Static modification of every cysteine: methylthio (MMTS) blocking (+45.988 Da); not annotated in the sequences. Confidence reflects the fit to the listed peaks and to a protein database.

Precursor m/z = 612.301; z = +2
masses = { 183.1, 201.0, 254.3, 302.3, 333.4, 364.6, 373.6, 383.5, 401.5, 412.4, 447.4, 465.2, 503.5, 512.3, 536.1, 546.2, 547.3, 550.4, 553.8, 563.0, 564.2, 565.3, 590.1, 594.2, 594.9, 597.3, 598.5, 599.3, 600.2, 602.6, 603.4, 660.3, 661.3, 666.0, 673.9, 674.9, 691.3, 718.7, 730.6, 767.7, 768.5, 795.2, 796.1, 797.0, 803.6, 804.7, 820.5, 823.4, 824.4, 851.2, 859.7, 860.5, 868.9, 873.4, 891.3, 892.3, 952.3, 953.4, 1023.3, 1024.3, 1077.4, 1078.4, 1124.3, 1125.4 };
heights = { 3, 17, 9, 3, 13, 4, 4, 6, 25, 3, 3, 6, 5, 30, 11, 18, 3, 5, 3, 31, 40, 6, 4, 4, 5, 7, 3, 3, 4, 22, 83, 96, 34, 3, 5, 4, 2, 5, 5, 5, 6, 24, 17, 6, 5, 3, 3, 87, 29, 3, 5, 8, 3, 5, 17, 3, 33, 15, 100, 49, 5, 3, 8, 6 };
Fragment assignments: {"y5+": 660.3, "y6+": 823.4, "y7+": 952.3, "y8+": 1023.3, "y8++": 512.3, "y9+": 1124.3, "b2+": 201.0, "b5+": 564.2, "b8+": 891.3, "b9+": 1077.4, "b2-H2O+": 183.1, "b3-H2O+": 254.3, "b8-H2O+": 873.4, "a5+": 536.1, "b5-H2O+ or y4-NH3+": 546.2, "y9++ or y4+": 563.0, "parent-H2O++": 603.4, "b5+ isotope": 565.3, "y6+ isotope": 824.4, "b8+ isotope": 892.3, "y7+ isotope": 953.4, "y8+ isotope": 1024.3, "b9+ isotope": 1078.4, "y9+ isotope": 1125.4}
Assignment: VTAEYPTEWK (0.99)
Chemical formula: C57H82N12O18
Theoretical neutral mass: 1222.5870 Da
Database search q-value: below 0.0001
Stretches of unproven order: P6-E8

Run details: The sample was prepared from Bemisia tabaci. Proteins were cut into peptides with trypsin. These spectra were measured on LTQ Orbitrap Velos. Expect fragment mass errors of up to 0.5 m/z.